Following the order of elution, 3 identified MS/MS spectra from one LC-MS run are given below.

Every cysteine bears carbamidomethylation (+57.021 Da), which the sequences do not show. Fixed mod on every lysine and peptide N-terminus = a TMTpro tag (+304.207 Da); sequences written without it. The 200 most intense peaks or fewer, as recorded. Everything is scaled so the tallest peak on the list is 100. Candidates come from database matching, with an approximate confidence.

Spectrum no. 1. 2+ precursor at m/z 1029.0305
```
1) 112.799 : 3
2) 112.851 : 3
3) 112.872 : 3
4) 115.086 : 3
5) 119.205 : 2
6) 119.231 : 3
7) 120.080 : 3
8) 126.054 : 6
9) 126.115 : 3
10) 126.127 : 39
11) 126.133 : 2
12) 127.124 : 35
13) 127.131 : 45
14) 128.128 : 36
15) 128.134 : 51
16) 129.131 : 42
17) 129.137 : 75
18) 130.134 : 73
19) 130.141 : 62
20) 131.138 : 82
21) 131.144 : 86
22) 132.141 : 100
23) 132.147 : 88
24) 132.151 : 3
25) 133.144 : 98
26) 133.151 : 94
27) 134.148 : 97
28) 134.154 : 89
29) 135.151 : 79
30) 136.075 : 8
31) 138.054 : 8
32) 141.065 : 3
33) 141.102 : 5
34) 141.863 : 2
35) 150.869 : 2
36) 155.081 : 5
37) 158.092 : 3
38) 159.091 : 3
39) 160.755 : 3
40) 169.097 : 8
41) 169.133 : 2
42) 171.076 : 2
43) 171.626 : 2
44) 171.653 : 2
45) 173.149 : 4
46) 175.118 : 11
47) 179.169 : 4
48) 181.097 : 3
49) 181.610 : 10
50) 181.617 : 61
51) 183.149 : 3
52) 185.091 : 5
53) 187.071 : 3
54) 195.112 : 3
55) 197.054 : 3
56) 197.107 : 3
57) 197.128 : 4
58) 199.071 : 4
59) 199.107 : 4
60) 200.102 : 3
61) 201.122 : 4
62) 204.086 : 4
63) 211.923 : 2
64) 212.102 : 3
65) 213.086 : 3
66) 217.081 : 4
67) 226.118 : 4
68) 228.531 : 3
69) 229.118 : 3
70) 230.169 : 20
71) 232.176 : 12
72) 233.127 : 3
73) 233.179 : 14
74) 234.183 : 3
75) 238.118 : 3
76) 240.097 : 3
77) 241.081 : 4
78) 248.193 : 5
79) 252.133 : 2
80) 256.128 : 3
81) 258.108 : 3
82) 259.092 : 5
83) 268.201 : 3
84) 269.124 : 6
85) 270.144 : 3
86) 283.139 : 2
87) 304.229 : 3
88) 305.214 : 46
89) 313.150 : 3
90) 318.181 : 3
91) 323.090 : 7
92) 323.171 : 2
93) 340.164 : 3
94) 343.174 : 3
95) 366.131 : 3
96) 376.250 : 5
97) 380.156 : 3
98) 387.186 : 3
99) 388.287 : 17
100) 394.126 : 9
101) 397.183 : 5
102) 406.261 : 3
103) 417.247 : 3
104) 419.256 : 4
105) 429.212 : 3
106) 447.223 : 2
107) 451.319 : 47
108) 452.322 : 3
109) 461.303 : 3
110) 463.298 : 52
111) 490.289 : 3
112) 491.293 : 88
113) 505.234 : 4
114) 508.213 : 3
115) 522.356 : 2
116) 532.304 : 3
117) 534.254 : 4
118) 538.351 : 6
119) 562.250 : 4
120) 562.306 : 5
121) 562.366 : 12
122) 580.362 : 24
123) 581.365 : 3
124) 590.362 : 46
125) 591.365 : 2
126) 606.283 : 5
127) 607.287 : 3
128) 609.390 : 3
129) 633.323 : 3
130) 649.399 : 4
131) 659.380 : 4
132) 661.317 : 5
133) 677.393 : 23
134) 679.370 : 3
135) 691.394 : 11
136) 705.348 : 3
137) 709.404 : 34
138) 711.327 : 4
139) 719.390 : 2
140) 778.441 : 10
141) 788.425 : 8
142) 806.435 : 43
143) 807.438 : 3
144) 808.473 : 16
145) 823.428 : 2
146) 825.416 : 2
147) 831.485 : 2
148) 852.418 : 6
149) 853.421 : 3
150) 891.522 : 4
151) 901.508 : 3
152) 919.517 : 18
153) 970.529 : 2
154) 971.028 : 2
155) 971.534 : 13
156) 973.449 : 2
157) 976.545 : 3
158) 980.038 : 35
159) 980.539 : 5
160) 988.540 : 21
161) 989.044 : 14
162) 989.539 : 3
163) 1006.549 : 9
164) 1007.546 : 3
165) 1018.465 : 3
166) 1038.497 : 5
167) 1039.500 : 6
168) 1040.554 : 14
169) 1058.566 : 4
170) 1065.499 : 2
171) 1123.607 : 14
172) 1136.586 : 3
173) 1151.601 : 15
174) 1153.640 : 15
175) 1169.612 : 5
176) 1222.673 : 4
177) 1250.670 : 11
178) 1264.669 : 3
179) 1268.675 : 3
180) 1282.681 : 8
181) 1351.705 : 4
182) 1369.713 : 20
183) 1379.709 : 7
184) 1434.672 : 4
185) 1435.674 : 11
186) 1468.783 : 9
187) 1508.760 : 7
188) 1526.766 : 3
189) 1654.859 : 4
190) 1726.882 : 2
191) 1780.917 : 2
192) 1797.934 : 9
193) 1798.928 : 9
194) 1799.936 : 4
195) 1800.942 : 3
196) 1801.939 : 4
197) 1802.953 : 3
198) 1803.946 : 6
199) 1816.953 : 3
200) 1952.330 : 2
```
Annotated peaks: 451.319 (y(1)) | 580.362 (y(2)) | 709.404 (y(3)) | 808.473 (y(4)) | 971.534 (y(5)) | 491.293 (b(1)) | 590.362 (b(2)) | 677.393 (b(3)) | 806.435 (b(4)) | 919.517 (b(5)) | 691.394 (y(3)-H2O) | 1040.554 (y(6)-H3PO4) | 1153.640 (y(7)-H3PO4) | 1282.681 (y(8)-H3PO4) | 1369.713 (y(9)-H3PO4) | 1468.783 (y(10)-H3PO4) | 659.380 (b(3)-H2O) | 788.425 (b(4)-H2O) | 901.508 (b(5)-H2O) | 988.540 (b(6)-H3PO4) | 1151.601 (b(7)-H3PO4) | 1250.670 (b(8)-H3PO4) | 1379.709 (b(9)-H3PO4) | 1508.760 (b(10)-H3PO4) | 463.298 (a(1)) | 562.366 (a(2)) | 649.399 (a(3)) | 778.441 (a(4)) | 891.522 (a(5)) | 980.038 (p-H3PO4^2) | 199.071 (internal SE-H2O) | 201.122 (internal VE-CO) | 217.081 (internal SE) | 229.118 (internal VE) | 241.081 (internal EE-H2O) | 259.092 (internal EE) | 136.075 (imm(Y)) | 159.091 (imm(W)) | 305.214 (cleaved tag) | 126.115 (tag reporter) | 126.127 (tag reporter) | 126.133 (tag reporter) | 127.124 (tag reporter) | 127.131 (tag reporter) | 128.128 (tag reporter) | 128.134 (tag reporter) | 129.131 (tag reporter) | 129.137 (tag reporter) | 130.134 (tag reporter) | 130.141 (tag reporter) | 131.138 (tag reporter) | 131.144 (tag reporter) | 132.141 (tag reporter) | 132.147 (tag reporter) | 132.151 (tag reporter) | 133.144 (tag reporter) | 133.151 (tag reporter) | 134.148 (tag reporter) | 134.154 (tag reporter) | 135.151 (tag reporter) | 452.322 (y(1) M+1) | 581.365 (y(2) M+1) | 591.365 (b(2) M+1) | 807.438 (b(4) M+1) | 980.539 (p-H3PO4^2 M+1) | 989.539 (b(6)-H3PO4 M+1)
Ranking: {"WVSELS[+79.9663]YVEEK": "99%"}
Calculated monoisotopic mass: 2056.0415 Da | Error: +2.4 ppm | Measured neutral mass: 2056.046 Da | Stretches of unproven order: none

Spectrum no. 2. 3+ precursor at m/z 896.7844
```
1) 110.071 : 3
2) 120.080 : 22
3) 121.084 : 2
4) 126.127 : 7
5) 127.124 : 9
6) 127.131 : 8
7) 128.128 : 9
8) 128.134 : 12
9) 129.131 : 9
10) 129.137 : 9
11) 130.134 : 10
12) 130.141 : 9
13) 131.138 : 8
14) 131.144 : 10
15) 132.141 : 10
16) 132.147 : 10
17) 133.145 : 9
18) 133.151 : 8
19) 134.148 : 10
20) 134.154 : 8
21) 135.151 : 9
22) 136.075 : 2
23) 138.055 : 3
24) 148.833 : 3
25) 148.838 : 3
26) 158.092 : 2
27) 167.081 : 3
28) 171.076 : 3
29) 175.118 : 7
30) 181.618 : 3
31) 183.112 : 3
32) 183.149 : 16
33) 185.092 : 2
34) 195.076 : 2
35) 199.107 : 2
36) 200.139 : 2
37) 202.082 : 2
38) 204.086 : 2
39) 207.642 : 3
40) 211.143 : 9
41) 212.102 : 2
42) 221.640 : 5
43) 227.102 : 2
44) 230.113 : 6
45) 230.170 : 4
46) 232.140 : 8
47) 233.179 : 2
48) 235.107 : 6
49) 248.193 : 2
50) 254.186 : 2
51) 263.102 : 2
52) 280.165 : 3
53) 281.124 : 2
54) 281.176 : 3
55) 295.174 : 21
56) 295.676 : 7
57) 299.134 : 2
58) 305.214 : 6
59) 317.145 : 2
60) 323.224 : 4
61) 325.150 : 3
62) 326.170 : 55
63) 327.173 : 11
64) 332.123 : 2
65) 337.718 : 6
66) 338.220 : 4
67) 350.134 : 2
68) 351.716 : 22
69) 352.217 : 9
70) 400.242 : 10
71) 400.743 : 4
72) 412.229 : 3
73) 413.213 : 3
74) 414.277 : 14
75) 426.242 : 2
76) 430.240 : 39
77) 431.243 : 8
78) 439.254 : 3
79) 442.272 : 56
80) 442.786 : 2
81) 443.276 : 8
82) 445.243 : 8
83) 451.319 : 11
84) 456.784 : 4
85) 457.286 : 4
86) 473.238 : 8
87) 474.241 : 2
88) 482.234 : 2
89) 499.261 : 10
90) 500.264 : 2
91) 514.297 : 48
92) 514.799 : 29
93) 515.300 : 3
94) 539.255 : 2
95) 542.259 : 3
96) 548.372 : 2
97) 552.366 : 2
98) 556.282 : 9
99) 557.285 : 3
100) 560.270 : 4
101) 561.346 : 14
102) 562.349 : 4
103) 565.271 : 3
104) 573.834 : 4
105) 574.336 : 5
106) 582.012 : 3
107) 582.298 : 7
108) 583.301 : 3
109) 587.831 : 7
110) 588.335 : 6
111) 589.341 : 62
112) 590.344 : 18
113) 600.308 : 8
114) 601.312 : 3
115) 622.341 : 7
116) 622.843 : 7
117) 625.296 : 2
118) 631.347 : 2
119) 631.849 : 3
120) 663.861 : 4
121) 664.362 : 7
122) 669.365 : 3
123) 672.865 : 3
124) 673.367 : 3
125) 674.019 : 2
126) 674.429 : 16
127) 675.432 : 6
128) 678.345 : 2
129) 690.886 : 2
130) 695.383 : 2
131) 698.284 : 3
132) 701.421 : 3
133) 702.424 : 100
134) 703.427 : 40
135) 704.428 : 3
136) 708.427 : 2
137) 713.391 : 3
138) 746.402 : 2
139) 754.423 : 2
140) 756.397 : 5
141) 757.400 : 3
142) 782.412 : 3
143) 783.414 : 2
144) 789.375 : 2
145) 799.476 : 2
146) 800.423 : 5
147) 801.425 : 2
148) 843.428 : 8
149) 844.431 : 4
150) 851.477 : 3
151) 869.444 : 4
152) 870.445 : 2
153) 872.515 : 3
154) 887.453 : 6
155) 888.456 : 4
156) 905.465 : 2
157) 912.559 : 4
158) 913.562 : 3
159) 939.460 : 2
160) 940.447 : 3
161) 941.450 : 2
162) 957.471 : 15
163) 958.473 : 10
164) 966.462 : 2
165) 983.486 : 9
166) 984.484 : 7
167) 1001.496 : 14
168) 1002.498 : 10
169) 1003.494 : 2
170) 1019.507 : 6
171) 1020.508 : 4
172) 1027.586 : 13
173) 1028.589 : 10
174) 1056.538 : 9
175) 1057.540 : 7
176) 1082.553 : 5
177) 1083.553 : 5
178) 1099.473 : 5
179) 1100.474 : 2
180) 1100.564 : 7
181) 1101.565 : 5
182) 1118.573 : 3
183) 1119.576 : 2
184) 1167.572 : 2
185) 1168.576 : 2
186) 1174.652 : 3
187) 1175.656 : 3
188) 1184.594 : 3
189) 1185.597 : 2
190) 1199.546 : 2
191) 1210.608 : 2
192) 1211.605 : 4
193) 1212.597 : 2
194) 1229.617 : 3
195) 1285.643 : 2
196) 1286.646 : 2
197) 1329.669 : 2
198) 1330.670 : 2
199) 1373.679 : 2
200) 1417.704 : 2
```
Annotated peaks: 175.118 (y(1)) | 232.140 (y(2)) | 430.240 (y(4)) | 698.284 (y(6)) | 1099.473 (y(10)) | 442.272 (b(1)) | 221.640 (b(1)^2) | 589.341 (b(2)) | 295.174 (b(2)^2) | 702.424 (b(3)) | 351.716 (b(3)^2) | 799.476 (b(4)) | 400.242 (b(4)^2) | 912.559 (b(5)) | 456.784 (b(5)^2) | 1027.586 (b(6)) | 514.297 (b(6)^2) | 1174.652 (b(7)) | 587.831 (b(7)^2) | 631.347 (b(8)^2) | 158.092 (y(1)-NH3) | 412.229 (y(4)-H2O) | 413.213 (y(4)-NH3) | 499.261 (y(5)-H3PO4) | 600.308 (y(6)-H3PO4) | 713.391 (y(7)-H3PO4) | 800.423 (y(8)-H3PO4) | 887.453 (y(9)-H3PO4) | 1001.496 (y(10)-H3PO4) | 1100.564 (y(11)-H3PO4) | 1329.669 (y(13)-H3PO4) | 622.341 (b(8)-H2O^2) | 672.865 (b(9)-H2O^2) | 414.277 (a(1)) | 561.346 (a(2)) | 674.429 (a(3)) | 183.149 (internal LP-CO) | 199.107 (internal PT) | 202.082 (internal NS) | 211.143 (internal LP) | 212.102 (internal TQ-H2O) | 230.113 (internal TQ) | 235.107 (internal FS) | 263.102 (internal DF) | 299.134 (internal STQ-H2O) | 317.145 (internal STQ) | 326.170 (internal PLD) | 332.123 (internal DFS-H2O) | 350.134 (internal DFS) | 439.254 (internal LPLD) | 473.238 (internal PLDF) | 560.270 (internal PLDFS) | 110.071 (imm(H)) | 120.080 (imm(F)) | 305.214 (cleaved tag) | 126.127 (tag reporter) | 127.124 (tag reporter) | 127.131 (tag reporter) | 128.128 (tag reporter) | 128.134 (tag reporter) | 129.131 (tag reporter) | 129.137 (tag reporter) | 130.134 (tag reporter) | 130.141 (tag reporter) | 131.138 (tag reporter) | 131.144 (tag reporter) | 132.141 (tag reporter) | 132.147 (tag reporter) | 133.145 (tag reporter) | 133.151 (tag reporter) | 134.148 (tag reporter) | 134.154 (tag reporter) | 135.151 (tag reporter) | 121.084 (imm(F) M+1) | 295.676 (b(2)^2 M+1) | 327.173 (internal PLD M+1) | 352.217 (b(3)^2 M+1) | 400.743 (b(4)^2 M+1) | 431.243 (y(4) M+1) | 443.276 (b(1) M+1) | 457.286 (b(5)^2 M+1) | 474.241 (internal PLDF M+1) | 500.264 (y(5)-H3PO4 M+1) | 514.799 (b(6)^2 M+1) | 515.300 (b(6)^2 M+2) | 562.349 (a(2) M+1) | 588.335 (b(7)^2 M+1) | 590.344 (b(2) M+1) | 601.312 (y(6)-H3PO4 M+1) | 622.843 (b(8)-H2O^2 M+1) | 673.367 (b(9)-H2O^2 M+1) | 675.432 (a(3) M+1) | 703.427 (b(3) M+1) | 704.428 (b(3) M+2) | 801.425 (y(8)-H3PO4 M+1) | 888.456 (y(9)-H3PO4 M+1) | 913.562 (b(5) M+1) | 1002.498 (y(10)-H3PO4 M+1) | 1003.494 (y(10)-H3PO4 M+2) | 1028.589 (b(6) M+1) | 1100.474 (y(10) M+1) | 1101.565 (y(11)-H3PO4 M+1) | 1175.656 (b(7) M+1) | 1330.670 (y(13)-H3PO4 M+1)
Ranking: {"HFLPLDFSTQVNSSLTS[+79.9663]PTGR": "98%"}
Calculated monoisotopic mass: 2687.3281 Da | Error: +1.2 ppm | Measured neutral mass: 2687.331 Da | Stretches of unproven order: T9-V11, N12-L15, T16-S17, P18-T19

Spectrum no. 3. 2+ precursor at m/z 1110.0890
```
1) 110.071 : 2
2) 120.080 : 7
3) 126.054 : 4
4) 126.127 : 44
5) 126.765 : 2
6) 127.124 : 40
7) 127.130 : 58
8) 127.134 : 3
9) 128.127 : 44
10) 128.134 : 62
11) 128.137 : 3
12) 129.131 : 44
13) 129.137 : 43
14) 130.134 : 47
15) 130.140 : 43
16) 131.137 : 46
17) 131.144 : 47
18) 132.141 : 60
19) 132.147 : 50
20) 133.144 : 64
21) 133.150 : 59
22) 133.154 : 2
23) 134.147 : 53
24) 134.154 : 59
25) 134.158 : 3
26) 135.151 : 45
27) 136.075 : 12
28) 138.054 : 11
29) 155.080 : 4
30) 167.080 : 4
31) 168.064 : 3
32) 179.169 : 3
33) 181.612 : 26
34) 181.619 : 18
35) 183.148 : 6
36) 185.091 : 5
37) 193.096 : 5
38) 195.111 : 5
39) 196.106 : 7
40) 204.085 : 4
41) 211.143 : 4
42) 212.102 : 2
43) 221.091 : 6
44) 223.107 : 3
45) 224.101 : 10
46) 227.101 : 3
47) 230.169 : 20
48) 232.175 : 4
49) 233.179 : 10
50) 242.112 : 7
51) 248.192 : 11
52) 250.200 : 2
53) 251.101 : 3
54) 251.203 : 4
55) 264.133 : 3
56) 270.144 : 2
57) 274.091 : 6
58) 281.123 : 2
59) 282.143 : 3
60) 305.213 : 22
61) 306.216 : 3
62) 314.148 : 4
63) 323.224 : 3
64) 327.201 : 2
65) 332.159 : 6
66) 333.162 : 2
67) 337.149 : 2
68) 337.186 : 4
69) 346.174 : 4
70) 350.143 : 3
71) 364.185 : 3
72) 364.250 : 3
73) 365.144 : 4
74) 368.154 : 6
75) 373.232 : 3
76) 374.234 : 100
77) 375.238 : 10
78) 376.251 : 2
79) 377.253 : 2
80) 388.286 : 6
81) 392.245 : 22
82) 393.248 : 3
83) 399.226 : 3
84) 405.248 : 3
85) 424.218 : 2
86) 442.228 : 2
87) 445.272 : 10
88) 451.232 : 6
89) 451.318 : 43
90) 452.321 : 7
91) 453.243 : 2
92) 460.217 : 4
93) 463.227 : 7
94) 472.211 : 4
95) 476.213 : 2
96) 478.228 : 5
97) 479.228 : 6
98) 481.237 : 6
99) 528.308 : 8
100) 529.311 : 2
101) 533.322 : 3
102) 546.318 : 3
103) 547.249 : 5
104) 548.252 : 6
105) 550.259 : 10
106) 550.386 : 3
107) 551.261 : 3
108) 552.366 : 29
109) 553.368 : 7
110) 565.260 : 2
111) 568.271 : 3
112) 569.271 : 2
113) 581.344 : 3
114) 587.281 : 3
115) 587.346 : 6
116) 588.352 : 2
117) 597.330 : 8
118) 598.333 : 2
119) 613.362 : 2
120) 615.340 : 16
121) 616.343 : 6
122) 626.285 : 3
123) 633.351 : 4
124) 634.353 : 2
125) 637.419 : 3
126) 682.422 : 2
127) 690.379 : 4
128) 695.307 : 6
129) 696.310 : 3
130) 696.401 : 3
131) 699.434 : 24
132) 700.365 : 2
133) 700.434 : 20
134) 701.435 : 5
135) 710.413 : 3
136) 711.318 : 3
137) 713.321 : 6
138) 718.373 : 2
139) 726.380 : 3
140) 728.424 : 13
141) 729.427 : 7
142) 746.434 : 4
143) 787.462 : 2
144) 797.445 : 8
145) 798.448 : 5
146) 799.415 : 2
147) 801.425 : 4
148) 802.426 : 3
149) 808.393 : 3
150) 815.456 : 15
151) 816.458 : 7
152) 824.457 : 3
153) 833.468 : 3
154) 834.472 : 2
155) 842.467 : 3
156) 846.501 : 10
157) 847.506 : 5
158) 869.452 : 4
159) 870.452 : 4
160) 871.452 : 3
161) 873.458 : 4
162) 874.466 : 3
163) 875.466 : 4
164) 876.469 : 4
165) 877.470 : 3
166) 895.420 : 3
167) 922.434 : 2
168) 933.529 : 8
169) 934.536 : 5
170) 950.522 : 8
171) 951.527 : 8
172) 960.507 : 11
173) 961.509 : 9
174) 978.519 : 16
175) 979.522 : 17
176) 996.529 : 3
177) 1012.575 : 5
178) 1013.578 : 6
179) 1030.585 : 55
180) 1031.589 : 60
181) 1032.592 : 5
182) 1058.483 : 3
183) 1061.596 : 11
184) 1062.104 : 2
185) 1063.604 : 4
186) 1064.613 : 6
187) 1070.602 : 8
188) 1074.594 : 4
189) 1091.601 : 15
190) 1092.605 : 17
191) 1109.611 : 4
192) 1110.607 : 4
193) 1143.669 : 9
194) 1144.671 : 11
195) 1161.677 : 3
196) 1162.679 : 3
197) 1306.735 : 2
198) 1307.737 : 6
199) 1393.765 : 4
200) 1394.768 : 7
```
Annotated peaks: 451.318 (y(1)) | 552.366 (y(2)) | 699.434 (y(3)) | 846.501 (y(4)) | 933.529 (y(5)) | 1030.585 (y(6)) | 1143.669 (y(7)) | 1306.735 (y(8)) | 1393.765 (y(9)) | 797.445 (y(11)^2) | 472.211 (b(1)) | 626.285 (b(3)) | 713.321 (b(4)) | 1012.575 (y(6)-H2O) | 528.308 (b(3)-H3PO4) | 615.340 (b(4)-H3PO4) | 695.307 (b(4)-H2O) | 728.424 (b(5)-H3PO4) | 808.393 (b(5)-H2O) | 815.456 (b(6)-H3PO4) | 895.420 (b(6)-H2O) | 978.519 (b(7)-H3PO4) | 1058.483 (b(7)-H2O) | 1091.601 (b(8)-H3PO4) | 224.101 (internal PGS-H2O) | 242.112 (internal PGS) | 314.148 (internal PSF-H2O) | 332.159 (internal PSF) | 346.174 (internal ISY-H2O) | 364.185 (internal ISY) | 442.228 (internal PGSIS) | 479.228 (internal PSFF) | 120.080 (imm(F)) | 136.075 (imm(Y)) | 305.213 (cleaved tag) | 126.127 (tag reporter) | 127.124 (tag reporter) | 127.130 (tag reporter) | 127.134 (tag reporter) | 128.127 (tag reporter) | 128.134 (tag reporter) | 128.137 (tag reporter) | 129.131 (tag reporter) | 129.137 (tag reporter) | 130.134 (tag reporter) | 130.140 (tag reporter) | 131.137 (tag reporter) | 131.144 (tag reporter) | 132.141 (tag reporter) | 132.147 (tag reporter) | 133.144 (tag reporter) | 133.150 (tag reporter) | 133.154 (tag reporter) | 134.147 (tag reporter) | 134.154 (tag reporter) | 134.158 (tag reporter) | 135.151 (tag reporter) | 306.216 (cleaved tag M+1) | 333.162 (internal PSF M+1) | 452.321 (y(1) M+1) | 529.311 (b(3)-H3PO4 M+1) | 553.368 (y(2) M+1) | 616.343 (b(4)-H3PO4 M+1) | 696.310 (b(4)-H2O M+1) | 700.434 (y(3) M+1) | 701.435 (y(3) M+2) | 729.427 (b(5)-H3PO4 M+1) | 816.458 (b(6)-H3PO4 M+1) | 847.506 (y(4) M+1) | 934.536 (y(5) M+1) | 979.522 (b(7)-H3PO4 M+1) | 1013.578 (y(6)-H2O M+1) | 1031.589 (y(6) M+1) | 1032.592 (y(6) M+2) | 1092.605 (b(8)-H3PO4 M+1) | 1144.671 (y(7) M+1)
Ranking: {"S[+79.9663]PGSISYLPSFFTK": "99%"}
Calculated monoisotopic mass: 2218.1572 Da | Error: +2.8 ppm | Measured neutral mass: 2218.163 Da | Stretches of unproven order: P2-G3

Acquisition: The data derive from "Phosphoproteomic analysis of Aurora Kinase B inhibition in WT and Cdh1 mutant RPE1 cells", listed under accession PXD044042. Material from Homo sapiens was analysed. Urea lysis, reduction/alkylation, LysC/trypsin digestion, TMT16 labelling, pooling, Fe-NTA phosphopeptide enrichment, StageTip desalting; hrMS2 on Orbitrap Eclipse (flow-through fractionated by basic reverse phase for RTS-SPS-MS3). The sample: strain: RPE1; material: cells; tmt mix: wild type and Cdh1 mutant, barasertib and untreated. Cleaved with trypsin. The instrument was Orbitrap Eclipse, and the fragmentation method was HCD.